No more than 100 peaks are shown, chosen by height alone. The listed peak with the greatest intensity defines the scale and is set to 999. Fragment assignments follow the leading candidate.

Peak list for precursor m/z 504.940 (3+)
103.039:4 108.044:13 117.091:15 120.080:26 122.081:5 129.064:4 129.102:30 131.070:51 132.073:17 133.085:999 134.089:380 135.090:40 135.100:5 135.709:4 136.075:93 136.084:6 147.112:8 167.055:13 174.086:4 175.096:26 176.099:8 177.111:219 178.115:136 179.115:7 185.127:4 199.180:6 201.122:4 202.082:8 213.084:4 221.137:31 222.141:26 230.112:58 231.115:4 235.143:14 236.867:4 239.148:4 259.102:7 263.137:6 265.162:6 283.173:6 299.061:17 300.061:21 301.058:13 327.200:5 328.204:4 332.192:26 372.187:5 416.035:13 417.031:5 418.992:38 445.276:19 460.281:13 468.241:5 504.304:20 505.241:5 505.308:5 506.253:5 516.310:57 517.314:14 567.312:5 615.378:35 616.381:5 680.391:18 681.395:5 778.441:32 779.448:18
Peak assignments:
147.112,y1
332.192,y3
445.276,y4
516.310,y5
615.378,y6
778.441,y7
202.082,b2
259.102,b3
372.187,b4
129.102,y1-H2O
174.086,a2
136.075,immonium Y
517.314,y5 iso1
616.381,y6 iso1
779.448,y7 iso1
Peptide matches:
* NSGIYSIYVAIGQK: 0.90
Chemical formula: C69H109N17O21; Calculated mass: 1511.7984 Da; Bond coverage: 9 of 13; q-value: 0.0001; Taxon: Vibrio cholerae; Stretches of unproven order: N1-S2, Y5-I7, G12-Q13

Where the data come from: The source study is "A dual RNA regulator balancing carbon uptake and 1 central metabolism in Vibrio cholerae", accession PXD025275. The sample was sourced from Vibrio cholerae O1 biovar El Tor str. N16961. Experimental condition: material: cell lysate immunoprecipitate; genotype: wild type with SPA-tagged vcdP over-expression plasmid; treatment: anti-FLAG pull-down; medium: LB; time: mid-log phase. Enzyme used for proteolysis: trypsin. Spectra from Q Exactive Plus, fragmentation method HCD.